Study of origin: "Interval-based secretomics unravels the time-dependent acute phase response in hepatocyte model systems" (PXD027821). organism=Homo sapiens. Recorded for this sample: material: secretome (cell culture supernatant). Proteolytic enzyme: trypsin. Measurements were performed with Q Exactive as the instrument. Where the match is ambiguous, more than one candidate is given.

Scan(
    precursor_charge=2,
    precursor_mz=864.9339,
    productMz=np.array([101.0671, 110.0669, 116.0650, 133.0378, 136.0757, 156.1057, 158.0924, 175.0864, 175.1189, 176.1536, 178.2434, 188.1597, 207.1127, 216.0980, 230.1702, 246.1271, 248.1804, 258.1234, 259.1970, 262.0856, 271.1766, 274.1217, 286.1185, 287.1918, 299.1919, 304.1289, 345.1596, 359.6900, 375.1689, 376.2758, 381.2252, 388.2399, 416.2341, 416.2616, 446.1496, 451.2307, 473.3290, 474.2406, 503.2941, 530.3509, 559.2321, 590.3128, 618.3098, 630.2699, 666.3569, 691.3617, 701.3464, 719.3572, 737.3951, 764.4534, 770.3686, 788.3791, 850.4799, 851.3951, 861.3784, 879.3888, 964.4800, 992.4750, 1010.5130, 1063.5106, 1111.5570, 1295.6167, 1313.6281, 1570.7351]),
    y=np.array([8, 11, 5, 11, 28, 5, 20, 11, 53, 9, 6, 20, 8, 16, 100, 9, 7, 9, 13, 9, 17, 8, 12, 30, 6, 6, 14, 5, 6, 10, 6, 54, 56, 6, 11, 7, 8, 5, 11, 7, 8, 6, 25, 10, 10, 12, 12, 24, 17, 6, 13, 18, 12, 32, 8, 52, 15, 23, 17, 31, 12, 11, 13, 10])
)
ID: (tmt)-GEW(ox)TC(cam)IAYSQLR (90%)
Modifications: a TMT 6/10/11-plex tag on the N-terminus, oxidation on W3 and carbamidomethylation on C5 | Formula: C73[13C]4H118N19[15N]O23S | Error: +1.6 ppm | Intensity explained: 75% | Organism: Homo sapiens | Neutral mass: 1727.853 Da
Ion assignments: 136.0757: immonium Y | 158.0924: y(1)-NH3 | 175.1189: y(1) | 216.0980: internal SQ | 230.1702: whole tag | 246.1271: internal C(cam)I-CO | 259.1970: a(1) | 262.0856: internal TC(cam) | 271.1766: y(2)-NH3 | 274.1217: internal C(cam)I | 286.1185: internal W(ox)T-H2O | 287.1918: b(1) | 304.1289: internal W(ox)T | 345.1596: internal C(cam)IA | 375.1689: internal TC(cam)I | 388.2399: a(2) | 416.2341: b(2) | 416.2616: y(3) | 503.2941: y(4) | 590.3128: a(3) | 618.3098: b(3) | 666.3569: y(5) | 691.3617: a(4) | 701.3464: b(4)-H2O | 719.3572: b(4) | 737.3951: y(6) | 850.4799: y(7) | 851.3951: a(5) | 861.3784: b(5)-H2O | 879.3888: b(5) | 964.4800: a(6) | 992.4750: b(6) | 1010.5130: y(8) | 1063.5106: b(7) | 1111.5570: y(9)